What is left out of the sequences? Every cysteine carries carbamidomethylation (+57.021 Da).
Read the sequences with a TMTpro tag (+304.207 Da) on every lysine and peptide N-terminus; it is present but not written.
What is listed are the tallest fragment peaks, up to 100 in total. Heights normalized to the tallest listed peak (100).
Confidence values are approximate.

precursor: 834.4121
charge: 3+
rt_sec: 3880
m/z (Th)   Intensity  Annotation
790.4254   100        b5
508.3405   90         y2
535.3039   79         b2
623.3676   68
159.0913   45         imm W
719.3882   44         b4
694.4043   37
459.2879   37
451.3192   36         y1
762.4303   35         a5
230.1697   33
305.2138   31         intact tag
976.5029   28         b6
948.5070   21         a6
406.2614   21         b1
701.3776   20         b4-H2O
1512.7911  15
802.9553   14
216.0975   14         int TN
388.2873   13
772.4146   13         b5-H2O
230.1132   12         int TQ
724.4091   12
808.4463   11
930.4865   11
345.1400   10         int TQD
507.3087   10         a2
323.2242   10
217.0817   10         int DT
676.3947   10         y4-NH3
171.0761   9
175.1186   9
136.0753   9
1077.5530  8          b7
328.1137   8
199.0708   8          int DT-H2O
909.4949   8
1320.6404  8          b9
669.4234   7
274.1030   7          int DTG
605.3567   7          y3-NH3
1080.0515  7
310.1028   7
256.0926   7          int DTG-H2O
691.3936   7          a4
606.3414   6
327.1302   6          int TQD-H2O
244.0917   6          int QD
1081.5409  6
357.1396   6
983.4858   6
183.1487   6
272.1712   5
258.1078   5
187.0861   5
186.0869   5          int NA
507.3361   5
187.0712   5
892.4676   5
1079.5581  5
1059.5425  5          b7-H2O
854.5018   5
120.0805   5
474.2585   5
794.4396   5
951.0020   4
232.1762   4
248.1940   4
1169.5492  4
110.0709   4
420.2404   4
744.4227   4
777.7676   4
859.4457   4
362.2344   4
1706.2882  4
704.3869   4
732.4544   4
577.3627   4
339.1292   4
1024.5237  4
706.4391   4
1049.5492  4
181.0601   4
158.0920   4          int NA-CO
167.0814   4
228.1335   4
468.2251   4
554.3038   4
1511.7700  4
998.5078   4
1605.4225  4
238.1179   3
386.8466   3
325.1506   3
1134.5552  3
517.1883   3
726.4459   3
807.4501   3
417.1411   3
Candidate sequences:
- TEPSAWTQDTGDTNANGK 90%
Modifications: only the fixed ones | Calculated monoisotopic mass: 2500.2327 Da | Bonds covered: 9 of 17 | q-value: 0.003 | From protein: Protein LYRIC (Mtdh, Q80WJ7) | Observed mass: 2500.214 Da

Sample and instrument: The biological source of the sample is Mus musculus. Conditions of this sample: material: chondrocytes; extract: total protein (unenriched); fraction: 05. Proteolysis was carried out with trypsin. The experiment used Orbitrap Fusion Lumos as its mass spectrometer.